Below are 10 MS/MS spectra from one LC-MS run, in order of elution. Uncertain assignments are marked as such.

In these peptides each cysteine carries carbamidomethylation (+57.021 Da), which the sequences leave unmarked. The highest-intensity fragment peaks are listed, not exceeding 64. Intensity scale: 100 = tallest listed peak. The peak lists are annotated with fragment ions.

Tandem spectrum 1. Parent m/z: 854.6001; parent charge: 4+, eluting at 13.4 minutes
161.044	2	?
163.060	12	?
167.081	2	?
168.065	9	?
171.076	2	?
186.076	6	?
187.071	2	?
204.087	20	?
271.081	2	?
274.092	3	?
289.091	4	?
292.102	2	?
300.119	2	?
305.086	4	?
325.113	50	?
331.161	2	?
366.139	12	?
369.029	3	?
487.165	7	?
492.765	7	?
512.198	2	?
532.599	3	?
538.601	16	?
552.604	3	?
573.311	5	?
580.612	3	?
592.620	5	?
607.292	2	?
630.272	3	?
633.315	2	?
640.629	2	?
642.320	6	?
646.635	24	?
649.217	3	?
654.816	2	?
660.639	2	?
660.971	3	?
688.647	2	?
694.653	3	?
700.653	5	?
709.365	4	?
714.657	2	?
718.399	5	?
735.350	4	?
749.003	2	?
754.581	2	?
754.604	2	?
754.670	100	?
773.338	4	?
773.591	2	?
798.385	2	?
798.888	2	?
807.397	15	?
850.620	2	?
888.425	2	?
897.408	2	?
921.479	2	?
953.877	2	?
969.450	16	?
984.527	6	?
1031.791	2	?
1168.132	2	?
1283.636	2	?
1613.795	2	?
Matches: unassigned

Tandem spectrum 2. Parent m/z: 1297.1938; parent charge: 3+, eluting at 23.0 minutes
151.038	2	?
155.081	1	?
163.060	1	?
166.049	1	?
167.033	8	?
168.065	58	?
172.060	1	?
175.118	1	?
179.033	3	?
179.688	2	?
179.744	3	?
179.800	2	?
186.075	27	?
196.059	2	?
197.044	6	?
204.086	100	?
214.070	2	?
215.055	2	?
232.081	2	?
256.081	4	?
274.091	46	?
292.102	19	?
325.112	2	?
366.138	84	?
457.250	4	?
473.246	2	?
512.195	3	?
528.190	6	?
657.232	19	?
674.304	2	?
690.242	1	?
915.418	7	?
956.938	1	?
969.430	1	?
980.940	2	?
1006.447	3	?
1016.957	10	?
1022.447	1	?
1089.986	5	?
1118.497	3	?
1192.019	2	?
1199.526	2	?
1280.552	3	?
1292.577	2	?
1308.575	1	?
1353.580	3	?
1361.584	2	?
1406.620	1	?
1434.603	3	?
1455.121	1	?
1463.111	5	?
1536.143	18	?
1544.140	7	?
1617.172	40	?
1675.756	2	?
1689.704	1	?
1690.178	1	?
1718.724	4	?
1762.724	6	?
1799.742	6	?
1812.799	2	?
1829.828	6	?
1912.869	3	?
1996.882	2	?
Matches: no peptide assigned

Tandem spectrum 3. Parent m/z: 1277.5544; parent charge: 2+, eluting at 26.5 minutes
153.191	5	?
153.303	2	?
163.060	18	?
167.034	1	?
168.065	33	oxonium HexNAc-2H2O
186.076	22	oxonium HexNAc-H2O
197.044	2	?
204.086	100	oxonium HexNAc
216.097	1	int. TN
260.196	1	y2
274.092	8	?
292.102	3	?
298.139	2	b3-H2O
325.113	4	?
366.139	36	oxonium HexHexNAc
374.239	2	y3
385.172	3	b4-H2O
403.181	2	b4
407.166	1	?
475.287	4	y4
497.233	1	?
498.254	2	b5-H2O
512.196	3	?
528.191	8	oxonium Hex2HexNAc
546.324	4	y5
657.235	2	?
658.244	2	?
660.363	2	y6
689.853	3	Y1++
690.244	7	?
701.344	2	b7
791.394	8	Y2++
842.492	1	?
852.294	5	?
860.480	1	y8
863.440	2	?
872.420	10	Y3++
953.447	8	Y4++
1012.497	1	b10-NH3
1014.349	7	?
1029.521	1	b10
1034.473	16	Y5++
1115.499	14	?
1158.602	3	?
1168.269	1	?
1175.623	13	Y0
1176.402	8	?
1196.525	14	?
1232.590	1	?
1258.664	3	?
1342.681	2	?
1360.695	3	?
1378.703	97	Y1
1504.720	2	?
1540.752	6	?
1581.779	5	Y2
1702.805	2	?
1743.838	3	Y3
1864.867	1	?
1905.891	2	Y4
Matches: {"DSLSINATNIK carrying about 1378 Da of N-glycan of unsettled composition": 0.90}

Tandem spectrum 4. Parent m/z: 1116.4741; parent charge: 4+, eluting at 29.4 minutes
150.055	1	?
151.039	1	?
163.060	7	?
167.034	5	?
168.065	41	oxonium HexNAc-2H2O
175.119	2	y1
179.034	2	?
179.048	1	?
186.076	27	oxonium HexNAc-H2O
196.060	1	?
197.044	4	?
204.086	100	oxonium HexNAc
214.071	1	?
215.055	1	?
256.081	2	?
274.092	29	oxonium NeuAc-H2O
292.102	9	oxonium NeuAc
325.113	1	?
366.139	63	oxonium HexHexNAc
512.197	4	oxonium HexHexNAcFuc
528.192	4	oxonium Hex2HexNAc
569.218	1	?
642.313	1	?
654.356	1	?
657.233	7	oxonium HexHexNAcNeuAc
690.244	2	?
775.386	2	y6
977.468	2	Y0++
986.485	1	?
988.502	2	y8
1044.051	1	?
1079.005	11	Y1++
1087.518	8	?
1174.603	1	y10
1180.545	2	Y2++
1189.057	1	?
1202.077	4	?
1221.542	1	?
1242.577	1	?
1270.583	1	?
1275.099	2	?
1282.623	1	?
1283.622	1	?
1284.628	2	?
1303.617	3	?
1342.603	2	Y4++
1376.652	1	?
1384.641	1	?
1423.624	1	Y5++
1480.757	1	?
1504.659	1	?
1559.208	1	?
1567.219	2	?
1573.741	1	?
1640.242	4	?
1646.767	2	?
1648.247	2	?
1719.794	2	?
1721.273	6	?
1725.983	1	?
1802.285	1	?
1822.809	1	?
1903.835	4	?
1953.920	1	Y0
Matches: {"YQTLN(+2506.92)CSVNVNCVNIR via the M+2 peak": 0.90}
Mods: an N-glycan of composition HexNAc7Hex4Fuc1NeuAc1 on N5
Monoisotopic mass: 4459.8399 Da
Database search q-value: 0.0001

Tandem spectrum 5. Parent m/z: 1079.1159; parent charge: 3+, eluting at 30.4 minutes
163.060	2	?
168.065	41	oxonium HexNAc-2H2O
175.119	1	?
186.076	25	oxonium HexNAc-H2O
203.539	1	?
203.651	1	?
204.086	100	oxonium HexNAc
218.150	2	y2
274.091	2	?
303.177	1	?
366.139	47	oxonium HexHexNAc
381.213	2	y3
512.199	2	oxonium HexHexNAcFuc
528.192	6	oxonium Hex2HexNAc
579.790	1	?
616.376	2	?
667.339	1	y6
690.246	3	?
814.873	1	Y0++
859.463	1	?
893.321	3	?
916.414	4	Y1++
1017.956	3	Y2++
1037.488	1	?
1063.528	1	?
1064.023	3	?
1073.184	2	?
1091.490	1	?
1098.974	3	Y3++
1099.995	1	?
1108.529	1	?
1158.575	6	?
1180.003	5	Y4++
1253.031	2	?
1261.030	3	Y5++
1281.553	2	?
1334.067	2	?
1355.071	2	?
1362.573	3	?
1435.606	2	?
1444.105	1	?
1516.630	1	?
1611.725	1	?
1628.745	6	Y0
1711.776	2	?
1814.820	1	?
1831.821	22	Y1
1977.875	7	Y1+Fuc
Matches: {"VDLEDFEN(+1606.59)NTAYAK": 0.90}
Mods: an N-glycan of composition HexNAc4Hex4Fuc1 on N8
Monoisotopic mass: 3234.3233 Da
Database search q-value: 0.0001

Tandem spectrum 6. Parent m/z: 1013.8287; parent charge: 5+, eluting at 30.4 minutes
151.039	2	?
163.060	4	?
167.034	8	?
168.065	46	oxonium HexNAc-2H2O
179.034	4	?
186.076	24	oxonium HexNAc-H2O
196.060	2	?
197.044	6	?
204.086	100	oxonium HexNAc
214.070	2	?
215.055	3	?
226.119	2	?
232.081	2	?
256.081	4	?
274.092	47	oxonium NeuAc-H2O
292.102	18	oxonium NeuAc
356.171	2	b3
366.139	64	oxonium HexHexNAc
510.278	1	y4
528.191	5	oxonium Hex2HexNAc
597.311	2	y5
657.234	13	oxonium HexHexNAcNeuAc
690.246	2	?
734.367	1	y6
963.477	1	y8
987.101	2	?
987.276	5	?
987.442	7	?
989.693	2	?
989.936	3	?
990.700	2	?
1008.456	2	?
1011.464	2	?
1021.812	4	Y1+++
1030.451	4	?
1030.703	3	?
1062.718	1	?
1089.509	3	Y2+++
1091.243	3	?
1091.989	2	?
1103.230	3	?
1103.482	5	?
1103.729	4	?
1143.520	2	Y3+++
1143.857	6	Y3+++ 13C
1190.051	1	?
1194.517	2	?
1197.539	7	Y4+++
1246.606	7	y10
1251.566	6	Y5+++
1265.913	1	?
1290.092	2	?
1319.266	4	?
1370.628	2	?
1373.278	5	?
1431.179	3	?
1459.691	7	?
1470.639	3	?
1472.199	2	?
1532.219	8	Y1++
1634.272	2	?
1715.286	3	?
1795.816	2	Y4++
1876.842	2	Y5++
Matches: {"AFHYN(+2204.77)VSSHGCQLLPWTQHSPHTR": 0.90}
Mods: an N-glycan of composition HexNAc4Hex5NeuAc2 on N5
Monoisotopic mass: 5064.1136 Da
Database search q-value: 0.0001

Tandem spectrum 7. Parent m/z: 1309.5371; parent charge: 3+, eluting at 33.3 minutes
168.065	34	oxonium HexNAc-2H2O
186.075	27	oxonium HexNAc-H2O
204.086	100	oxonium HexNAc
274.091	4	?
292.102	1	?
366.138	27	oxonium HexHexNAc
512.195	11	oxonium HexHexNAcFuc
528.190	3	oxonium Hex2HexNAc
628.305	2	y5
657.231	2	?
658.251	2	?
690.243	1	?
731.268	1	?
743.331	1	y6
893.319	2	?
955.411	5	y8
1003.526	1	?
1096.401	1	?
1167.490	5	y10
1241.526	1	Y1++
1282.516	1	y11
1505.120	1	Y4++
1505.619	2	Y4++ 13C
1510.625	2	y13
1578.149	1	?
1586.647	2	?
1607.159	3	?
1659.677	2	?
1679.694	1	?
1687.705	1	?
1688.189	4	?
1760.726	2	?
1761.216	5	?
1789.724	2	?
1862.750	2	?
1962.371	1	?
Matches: {"NATYGYVLDDPDPDDGFNYK carrying about 1648 Da of N-glycan of unsettled composition": 0.90}

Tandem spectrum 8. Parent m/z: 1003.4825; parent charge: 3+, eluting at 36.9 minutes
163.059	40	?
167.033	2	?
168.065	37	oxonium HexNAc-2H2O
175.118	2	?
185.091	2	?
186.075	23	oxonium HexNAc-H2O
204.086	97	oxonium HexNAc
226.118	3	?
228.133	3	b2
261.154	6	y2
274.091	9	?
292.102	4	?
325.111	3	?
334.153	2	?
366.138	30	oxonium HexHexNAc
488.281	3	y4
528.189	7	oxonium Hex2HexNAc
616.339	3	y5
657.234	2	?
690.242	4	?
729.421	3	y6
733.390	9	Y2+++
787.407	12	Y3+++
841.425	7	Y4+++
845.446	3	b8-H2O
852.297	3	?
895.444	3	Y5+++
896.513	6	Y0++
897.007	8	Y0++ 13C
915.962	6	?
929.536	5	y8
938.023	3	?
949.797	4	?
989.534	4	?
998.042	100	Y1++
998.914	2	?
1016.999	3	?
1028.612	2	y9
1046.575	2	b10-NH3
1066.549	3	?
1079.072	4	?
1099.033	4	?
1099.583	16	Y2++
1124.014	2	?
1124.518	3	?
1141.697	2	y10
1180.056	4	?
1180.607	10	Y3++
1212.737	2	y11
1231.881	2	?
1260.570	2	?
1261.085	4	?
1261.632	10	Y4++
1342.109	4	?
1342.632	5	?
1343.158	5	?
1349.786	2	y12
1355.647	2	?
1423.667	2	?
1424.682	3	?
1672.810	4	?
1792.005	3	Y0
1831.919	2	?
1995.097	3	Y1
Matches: {"INNTHALVSLLQNLNK plus an N-glycan near 1216 Da; its composition is open": 0.90}

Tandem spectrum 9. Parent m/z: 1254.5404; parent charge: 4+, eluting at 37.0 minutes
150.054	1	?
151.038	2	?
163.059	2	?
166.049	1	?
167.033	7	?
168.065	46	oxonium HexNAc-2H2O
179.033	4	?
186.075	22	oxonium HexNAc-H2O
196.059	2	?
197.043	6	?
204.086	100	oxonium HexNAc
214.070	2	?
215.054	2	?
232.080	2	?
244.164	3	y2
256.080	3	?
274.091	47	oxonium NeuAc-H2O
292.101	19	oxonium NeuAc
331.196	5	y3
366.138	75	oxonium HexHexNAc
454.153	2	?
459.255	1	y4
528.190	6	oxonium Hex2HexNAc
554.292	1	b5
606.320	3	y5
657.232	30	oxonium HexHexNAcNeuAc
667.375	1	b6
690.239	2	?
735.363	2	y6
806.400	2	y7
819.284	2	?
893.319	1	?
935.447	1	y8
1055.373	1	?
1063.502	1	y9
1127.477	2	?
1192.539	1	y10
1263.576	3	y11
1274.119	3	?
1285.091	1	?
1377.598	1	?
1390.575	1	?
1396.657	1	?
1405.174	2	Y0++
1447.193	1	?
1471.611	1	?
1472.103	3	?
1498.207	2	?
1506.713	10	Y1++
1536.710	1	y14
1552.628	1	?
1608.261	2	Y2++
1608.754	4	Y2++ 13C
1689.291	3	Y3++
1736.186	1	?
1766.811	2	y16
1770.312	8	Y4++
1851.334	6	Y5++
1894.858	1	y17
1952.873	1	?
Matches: {"LPTQN(+2204.77)ITFQTESSVAEQEAEFQSPK via the M+1 peak": 0.90}
Mods: an N-glycan of composition HexNAc4Hex5NeuAc2 on N5
Monoisotopic mass: 5013.1178 Da
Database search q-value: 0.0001

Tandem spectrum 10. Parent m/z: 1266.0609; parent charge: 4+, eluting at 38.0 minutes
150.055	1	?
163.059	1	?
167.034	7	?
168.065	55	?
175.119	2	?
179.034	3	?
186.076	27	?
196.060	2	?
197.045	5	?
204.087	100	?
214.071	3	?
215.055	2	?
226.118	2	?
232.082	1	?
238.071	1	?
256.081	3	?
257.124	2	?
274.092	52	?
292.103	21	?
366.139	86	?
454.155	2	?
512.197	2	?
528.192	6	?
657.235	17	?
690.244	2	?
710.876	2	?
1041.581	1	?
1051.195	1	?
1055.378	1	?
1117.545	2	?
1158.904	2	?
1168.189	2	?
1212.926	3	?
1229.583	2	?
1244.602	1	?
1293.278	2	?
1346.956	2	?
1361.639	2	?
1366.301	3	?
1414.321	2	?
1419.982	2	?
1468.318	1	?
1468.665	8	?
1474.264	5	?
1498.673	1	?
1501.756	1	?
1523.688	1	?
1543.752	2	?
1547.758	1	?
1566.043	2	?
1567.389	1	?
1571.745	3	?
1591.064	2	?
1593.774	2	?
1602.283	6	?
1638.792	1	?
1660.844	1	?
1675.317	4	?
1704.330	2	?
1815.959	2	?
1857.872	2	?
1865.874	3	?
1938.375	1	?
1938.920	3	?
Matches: unknown

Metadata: Digest: trypsin. The method of fragmentation was HCD.